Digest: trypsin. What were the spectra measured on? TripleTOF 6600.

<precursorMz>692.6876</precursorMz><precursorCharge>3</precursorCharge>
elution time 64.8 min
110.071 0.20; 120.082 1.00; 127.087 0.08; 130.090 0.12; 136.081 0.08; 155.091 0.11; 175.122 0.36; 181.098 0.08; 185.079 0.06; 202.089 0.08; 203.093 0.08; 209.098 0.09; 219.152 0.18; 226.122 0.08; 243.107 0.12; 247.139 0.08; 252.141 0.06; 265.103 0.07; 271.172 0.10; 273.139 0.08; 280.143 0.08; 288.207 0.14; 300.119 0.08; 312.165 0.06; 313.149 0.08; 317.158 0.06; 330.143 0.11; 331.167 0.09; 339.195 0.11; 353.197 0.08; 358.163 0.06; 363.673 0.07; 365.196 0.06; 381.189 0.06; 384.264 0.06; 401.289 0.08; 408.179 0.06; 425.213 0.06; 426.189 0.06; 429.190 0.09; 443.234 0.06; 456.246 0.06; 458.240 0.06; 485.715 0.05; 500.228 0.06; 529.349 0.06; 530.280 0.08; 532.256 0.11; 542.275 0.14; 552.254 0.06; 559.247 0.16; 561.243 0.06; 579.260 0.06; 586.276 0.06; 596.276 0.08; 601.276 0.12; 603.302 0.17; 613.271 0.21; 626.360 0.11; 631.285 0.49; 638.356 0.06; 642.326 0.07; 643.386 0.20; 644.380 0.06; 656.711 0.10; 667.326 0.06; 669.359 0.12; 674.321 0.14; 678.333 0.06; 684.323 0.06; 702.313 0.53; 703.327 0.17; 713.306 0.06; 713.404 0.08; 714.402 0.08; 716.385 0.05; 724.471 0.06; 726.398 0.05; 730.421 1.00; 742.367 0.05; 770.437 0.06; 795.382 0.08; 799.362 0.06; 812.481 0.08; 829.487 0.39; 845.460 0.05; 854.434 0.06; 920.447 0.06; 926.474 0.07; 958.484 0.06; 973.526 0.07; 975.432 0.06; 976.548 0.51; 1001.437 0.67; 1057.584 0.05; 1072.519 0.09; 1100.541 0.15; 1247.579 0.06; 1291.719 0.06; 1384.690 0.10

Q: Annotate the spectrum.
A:
110.07: immonium H
120.08: immonium F
175.12: y1
243.11: int NQ
271.17: y2-17
280.14: int HAA
288.21: y2
300.12: int PSD
330.14: int SNQ
384.26: y3-17
401.29: y3
429.19: int GYHA
529.35: y4
613.27: b6-18
626.36: y5-17
631.29: b6
643.39: y5
684.32: b7-18
702.31: b7
713.40: y6-17
730.42: y6
799.36: b8
829.49: y7
976.55: y8
1001.44: b10
1247.58: b12

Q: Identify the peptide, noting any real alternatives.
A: TTGYHAAPSDVFVSNQLIR (secure, 99%)

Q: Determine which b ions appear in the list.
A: b6, b7, b8, b10 and b12.